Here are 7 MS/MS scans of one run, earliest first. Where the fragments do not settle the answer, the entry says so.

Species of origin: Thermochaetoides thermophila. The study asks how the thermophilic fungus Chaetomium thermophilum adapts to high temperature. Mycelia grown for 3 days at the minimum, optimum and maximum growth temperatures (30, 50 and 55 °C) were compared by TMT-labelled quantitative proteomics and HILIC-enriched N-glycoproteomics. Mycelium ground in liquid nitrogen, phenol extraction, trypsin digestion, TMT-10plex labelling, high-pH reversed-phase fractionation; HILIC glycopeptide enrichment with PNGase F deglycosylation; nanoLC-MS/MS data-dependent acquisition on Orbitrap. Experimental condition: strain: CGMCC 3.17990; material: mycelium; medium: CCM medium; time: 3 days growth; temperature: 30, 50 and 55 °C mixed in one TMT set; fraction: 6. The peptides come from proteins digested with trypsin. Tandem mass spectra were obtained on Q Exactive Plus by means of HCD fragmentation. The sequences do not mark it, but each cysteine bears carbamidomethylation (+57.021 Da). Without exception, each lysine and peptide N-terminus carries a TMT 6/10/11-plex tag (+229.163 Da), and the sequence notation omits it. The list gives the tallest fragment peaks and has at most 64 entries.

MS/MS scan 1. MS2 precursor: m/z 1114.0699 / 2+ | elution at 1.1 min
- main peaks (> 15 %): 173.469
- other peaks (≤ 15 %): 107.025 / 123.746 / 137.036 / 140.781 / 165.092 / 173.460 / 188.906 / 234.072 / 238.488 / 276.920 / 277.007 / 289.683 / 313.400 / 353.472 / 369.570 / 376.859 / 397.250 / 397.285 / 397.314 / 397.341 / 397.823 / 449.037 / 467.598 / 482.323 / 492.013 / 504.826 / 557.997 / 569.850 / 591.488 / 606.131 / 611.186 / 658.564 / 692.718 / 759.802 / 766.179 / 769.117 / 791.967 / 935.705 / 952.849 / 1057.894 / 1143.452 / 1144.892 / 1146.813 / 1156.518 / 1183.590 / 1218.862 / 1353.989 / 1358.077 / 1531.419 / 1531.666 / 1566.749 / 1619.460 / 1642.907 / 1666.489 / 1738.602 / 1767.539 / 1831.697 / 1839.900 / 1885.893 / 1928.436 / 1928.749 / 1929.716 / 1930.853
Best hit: no peptide assigned

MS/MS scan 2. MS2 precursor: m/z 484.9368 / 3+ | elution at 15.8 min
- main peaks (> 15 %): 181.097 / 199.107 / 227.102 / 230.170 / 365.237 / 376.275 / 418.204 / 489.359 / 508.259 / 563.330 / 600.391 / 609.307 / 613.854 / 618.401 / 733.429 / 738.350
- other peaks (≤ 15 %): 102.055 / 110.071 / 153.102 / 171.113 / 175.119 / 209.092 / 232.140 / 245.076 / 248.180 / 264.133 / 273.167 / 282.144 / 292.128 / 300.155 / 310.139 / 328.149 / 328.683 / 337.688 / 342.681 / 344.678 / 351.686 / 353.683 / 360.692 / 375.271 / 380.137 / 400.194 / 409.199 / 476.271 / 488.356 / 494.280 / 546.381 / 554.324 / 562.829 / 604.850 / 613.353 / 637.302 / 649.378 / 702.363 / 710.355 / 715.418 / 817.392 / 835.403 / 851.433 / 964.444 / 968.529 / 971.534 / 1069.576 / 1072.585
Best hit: AEFEEEIK (low, 50%) or something unlisted (low, 50%)
Annotation: 102.055 -> immonium E; 230.170 -> whole tag; 376.275 -> y1; 489.359 -> y2; 600.391 -> y3-H2O; 618.401 -> y3; 817.392 -> b5-H2O; 835.403 -> b5; 964.444 -> b6

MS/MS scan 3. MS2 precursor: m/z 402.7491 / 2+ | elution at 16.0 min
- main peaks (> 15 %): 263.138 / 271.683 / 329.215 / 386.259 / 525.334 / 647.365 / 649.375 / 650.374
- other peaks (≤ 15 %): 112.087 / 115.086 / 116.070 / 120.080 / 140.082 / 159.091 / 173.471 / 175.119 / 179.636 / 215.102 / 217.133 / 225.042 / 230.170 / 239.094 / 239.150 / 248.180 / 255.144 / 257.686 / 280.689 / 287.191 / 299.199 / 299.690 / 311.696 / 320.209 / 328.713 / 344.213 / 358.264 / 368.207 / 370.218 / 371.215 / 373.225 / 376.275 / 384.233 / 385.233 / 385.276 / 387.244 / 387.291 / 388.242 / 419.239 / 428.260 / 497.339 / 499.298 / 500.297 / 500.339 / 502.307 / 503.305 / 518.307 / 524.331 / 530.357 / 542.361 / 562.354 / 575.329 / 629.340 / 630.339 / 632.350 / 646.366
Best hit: unidentified

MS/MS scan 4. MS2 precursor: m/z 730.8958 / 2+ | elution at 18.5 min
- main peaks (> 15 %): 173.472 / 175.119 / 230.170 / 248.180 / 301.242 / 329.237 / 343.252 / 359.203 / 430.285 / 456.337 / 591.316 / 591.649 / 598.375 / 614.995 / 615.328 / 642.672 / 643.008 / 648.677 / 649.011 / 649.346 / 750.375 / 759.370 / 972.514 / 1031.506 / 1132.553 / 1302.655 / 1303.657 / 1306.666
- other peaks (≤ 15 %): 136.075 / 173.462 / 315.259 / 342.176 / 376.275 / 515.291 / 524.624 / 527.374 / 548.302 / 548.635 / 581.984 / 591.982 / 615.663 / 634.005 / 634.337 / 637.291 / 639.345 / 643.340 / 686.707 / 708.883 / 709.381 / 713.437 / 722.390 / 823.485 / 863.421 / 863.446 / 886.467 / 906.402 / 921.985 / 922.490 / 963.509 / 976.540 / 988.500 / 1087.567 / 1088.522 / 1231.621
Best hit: no peptide assigned

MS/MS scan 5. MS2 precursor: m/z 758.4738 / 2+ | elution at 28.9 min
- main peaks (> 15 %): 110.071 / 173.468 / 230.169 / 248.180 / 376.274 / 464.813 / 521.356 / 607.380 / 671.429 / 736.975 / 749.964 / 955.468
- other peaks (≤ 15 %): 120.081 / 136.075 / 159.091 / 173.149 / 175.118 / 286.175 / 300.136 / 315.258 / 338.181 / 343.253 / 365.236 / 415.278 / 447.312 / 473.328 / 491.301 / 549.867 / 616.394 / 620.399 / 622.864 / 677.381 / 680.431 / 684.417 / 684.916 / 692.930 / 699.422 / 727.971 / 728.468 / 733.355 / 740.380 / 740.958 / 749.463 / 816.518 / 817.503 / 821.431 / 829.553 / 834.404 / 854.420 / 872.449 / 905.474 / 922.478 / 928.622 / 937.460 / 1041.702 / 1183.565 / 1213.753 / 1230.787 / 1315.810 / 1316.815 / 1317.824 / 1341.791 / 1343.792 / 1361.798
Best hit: unidentified

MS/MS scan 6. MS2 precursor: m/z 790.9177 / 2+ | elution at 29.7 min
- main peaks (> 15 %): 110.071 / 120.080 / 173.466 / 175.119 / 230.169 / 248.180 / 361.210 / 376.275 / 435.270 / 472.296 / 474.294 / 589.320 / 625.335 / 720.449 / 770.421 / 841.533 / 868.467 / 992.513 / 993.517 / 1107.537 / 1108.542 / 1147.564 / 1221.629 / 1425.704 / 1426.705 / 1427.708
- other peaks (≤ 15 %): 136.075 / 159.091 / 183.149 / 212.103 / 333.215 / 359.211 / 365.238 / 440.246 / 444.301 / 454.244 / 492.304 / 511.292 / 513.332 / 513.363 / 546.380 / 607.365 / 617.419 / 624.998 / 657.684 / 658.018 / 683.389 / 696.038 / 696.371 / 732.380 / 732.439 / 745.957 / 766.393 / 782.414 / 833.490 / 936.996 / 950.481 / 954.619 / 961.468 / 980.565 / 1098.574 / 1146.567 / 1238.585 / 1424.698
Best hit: unknown

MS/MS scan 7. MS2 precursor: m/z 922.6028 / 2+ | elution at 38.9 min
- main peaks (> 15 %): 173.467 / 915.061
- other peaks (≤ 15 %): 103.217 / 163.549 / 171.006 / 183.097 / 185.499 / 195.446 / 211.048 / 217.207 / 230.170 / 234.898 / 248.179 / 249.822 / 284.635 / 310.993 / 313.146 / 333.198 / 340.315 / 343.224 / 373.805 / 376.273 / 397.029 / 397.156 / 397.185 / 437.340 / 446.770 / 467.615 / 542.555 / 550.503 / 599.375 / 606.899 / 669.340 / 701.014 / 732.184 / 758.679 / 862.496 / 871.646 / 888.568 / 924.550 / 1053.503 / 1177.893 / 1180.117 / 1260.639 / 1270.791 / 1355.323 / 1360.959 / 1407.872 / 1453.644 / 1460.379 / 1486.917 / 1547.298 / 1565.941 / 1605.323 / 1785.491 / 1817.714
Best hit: unknown